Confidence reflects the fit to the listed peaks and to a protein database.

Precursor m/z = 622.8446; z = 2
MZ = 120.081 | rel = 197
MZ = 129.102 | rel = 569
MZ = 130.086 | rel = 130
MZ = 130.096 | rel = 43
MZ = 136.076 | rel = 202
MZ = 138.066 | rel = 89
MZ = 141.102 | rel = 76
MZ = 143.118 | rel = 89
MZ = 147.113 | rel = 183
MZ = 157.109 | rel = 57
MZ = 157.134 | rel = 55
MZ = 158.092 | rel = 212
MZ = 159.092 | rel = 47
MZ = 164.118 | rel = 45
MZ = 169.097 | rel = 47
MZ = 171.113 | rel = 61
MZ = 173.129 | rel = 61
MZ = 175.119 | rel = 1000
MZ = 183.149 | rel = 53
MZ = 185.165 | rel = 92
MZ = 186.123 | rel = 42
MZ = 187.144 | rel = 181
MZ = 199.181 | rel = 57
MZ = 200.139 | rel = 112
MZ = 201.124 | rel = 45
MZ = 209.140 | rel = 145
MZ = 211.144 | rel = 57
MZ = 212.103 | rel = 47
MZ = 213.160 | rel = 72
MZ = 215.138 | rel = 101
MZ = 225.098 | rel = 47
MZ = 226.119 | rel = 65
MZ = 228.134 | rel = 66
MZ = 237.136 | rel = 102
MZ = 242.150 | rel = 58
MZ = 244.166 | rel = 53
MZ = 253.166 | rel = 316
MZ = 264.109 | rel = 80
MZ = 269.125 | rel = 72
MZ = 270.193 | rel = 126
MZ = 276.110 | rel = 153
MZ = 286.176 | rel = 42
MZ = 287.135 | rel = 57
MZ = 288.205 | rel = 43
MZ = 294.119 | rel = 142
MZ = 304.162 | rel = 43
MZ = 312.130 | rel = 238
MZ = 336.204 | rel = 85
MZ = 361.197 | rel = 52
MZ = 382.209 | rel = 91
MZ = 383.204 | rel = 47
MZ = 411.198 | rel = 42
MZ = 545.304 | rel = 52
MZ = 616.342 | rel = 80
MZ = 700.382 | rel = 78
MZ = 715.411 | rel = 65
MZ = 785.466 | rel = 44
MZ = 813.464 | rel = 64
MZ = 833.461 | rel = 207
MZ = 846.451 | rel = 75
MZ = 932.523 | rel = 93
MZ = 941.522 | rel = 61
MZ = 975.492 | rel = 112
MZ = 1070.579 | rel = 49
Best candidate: LREMVALQER
Assignment confidence: 0.99
Runners-up: none close
Modified residues: none | Elemental formula: C52H93N17O16S | Share of listed intensity explained: 35% | Cleavages seen: 8 of 9 | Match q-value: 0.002 | From protein: Hydroxylamine oxidoreductase (SAMN05421863_11413, A0A1I4X7U1) | Location: 512-521
Matched peaks:
157.109 → y1-H2O
158.092 → y1-NH3
175.119 → y1
253.166 → b2-NH3
270.193 → b2
287.135 → y2-NH3
304.162 → y2
382.209 → b3-NH3
545.304 → y4
616.342 → y5
700.382 → b6
715.411 → y6
785.466 → a7
813.464 → b7
846.451 → y7
941.522 → b8
975.492 → y8

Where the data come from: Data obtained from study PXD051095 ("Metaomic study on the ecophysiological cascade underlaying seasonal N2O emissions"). The protease here was trypsin. Setup: Q Exactive Plus, HCD.